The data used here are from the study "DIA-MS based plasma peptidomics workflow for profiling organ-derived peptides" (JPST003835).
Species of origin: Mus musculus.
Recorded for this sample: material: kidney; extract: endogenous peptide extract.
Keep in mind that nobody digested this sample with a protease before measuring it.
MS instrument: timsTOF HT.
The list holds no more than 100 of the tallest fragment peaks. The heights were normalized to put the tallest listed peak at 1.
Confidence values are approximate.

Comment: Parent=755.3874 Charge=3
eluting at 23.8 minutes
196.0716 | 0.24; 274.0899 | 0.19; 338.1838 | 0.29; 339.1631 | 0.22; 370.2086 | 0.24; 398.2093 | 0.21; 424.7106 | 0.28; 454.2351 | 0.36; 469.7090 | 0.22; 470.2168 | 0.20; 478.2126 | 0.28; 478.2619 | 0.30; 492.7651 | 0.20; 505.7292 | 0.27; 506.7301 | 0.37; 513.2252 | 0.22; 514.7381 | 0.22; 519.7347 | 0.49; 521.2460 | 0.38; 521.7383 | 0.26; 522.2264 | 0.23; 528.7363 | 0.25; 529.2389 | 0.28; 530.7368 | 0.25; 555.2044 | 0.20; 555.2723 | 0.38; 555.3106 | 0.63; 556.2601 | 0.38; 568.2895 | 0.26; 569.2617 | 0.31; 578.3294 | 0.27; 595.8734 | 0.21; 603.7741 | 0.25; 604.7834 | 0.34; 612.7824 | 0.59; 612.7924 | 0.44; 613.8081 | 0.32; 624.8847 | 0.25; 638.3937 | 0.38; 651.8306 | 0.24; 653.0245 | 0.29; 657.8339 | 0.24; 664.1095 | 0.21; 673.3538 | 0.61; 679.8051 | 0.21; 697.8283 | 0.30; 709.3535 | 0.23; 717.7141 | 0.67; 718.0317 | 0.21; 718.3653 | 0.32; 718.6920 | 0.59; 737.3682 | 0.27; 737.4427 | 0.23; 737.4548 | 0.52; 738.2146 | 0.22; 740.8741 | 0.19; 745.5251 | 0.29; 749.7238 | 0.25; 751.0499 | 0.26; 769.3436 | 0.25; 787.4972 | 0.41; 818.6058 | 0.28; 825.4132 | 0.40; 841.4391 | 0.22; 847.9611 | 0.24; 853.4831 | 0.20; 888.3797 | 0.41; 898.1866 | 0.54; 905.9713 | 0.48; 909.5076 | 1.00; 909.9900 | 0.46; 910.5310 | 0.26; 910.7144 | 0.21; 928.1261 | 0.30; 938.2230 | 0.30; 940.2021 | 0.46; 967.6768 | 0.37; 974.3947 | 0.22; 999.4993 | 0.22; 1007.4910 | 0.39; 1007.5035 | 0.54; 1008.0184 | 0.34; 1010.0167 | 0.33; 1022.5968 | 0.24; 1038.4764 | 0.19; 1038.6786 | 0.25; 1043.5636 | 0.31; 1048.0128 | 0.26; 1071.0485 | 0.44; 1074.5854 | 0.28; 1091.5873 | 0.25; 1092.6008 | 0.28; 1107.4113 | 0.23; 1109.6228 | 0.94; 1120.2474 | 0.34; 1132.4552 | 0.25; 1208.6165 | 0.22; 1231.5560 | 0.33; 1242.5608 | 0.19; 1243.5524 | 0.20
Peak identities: 638.3937 is y_5, 737.4548 is y_6 +V, 909.5076 is y_8 +GD, 1022.5968 is y_9 +I, 1109.6228 is y_10 +S, 555.3106 is y_10²⁺, 1007.5035 is y_20²⁺, 338.1838 is b_3 +LHS, 769.3436 is b_8, 478.2126 is b_10²⁺ +GE, 528.7363 is b_11²⁺ +T, 1242.5608 is b_13 +VS, 1092.6008 is y_10-NH3, 519.7347 is b_11-H2O²⁺, 569.2617 is b_12-H2O²⁺, 612.7824 is b_13-H2O²⁺, 697.8283 is b_15-H2O²⁺, 749.7238 is parent-NH3³⁺, 529.2389 is b_11²⁺ iso1
Candidate: LHSGATDSGETVSIGDVSYKLK
Confidence: highly likely, 90%
PTMs: none
Chemical formula: C97H158N26O36
Calculated monoisotopic mass: 2263.1332 Da
Precursor error: +3.2 ppm
Share of listed intensity explained: 25%
Bond coverage: 10 of 21
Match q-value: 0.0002
Protein: von Willebrand factor A domain-containing protein 8 (Vwa8, Q8CC88)
Organism: Mus musculus
Measured neutral mass: 2263.140 Da
Order taken from the database: L1-H2, G4-S8, G9-E10, G15-D16, S18-K22